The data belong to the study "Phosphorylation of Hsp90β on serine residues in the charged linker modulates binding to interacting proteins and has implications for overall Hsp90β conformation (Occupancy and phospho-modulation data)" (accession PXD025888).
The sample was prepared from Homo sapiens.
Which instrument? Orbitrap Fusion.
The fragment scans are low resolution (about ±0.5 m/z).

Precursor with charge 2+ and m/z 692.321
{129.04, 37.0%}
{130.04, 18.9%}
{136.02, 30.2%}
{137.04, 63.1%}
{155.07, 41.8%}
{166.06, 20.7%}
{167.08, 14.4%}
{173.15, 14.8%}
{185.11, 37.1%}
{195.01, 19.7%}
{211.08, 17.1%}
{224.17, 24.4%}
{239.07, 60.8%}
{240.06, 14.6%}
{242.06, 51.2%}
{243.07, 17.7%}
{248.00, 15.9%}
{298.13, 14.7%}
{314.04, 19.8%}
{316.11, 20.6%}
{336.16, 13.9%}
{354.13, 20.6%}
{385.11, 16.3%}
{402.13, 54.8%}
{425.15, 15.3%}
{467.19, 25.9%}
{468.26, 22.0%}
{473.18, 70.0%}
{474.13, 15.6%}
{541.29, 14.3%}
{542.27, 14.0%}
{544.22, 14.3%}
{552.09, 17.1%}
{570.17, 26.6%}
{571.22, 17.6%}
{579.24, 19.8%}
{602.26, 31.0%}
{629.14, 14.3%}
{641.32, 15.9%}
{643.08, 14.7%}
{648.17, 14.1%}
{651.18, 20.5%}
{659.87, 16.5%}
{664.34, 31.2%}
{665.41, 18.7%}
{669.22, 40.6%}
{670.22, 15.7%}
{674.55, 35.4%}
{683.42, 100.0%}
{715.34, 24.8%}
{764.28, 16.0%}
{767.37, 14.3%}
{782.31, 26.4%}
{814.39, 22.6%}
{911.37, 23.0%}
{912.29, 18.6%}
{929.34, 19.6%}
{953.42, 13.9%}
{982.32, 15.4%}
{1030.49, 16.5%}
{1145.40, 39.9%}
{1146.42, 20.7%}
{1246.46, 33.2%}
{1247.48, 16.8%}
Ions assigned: y1 +K(+8.01) (155.07); y2 +S (242.06); y3 +C(+57.02) (402.13); y4 +A (473.18); y5 +E (602.26); y6 +L (715.34); y7 +V (814.39); y8 +D (929.34); y9 +T (1030.49); y10 +D (1145.40); y11 +T (1246.46); b2 +HT (239.07); b3 +D (354.13); b5 +TD (570.17); b6 +V (669.22); b7 +L (782.31); b8 +E (911.37); b9 +A (982.32); y1-H2O (137.04); y3-NH3 (385.11); b3-H2O (336.16); b5-H2O (552.09); b6-H2O (651.18); b7-H2O (764.28); a2 (211.08); parent-H2O(2+) (683.42); y4 isotope (474.13); b6 isotope (670.22); y10 isotope (1146.42); y11 isotope (1247.48)
Best match: HTDTDVLEAC(+57.02)SK(+8.01) (confident, 99%)
Modified residues: carbamidomethylation on C10 and a heavy SILAC label on K12; Elemental formula: C49[13C]6H90N14[15N]2O23S; Calculated mass: 1382.6227 Da; Bonds covered: 11 of 11; Organism: Homo sapiens; Measured neutral mass: 1382.627 Da; Residues whose order the peaks leave open: none